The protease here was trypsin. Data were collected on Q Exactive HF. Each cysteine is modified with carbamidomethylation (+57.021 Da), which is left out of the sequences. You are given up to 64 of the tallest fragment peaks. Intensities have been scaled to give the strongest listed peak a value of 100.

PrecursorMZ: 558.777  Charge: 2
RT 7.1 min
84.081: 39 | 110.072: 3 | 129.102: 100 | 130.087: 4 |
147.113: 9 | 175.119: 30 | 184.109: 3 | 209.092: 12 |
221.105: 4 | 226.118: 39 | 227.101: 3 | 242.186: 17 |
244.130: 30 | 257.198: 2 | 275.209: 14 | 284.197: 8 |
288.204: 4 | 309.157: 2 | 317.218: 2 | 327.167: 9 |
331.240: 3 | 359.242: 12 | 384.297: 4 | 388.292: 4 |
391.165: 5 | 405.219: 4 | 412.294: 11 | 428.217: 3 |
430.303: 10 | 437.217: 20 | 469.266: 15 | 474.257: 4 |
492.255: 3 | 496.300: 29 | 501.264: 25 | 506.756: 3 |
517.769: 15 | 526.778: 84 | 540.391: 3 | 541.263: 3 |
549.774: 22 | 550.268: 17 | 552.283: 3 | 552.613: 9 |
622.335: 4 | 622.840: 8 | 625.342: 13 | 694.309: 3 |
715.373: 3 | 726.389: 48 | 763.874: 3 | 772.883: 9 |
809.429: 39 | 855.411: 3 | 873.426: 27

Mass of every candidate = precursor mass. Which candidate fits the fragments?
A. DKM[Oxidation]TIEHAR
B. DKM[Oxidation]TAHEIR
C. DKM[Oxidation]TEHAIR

Which one? C, DKM[Oxidation]TEHAIR. The number of matched b and y ions is 8 for A, 9 for B and 11 for C.

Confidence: 99%
Ions assigned: imm. K-NH3 84.081 | imm. H 110.072 | y1 175.119 | b2-H2O 226.118 | b2-NH3 227.101 | b2 244.130 | y2 288.204 | b3-CH4SO 327.167 | y3 359.242 | b3 391.165 | y7-CH4SO++ 405.219 | b4-CH4SO 428.217 | y7++ 437.217 | y8-CH4SO++ 469.266 | y8-H2O++ 492.255 | y4 496.300 | y8++ 501.264 | p-CH4SO++ 526.778 | p-H2O++ 549.774 | p-NH3++ 550.268 | y5 625.342 | y6 726.389 | y7-CH4SO 809.429 | y7-H2O 855.411 | y7 873.426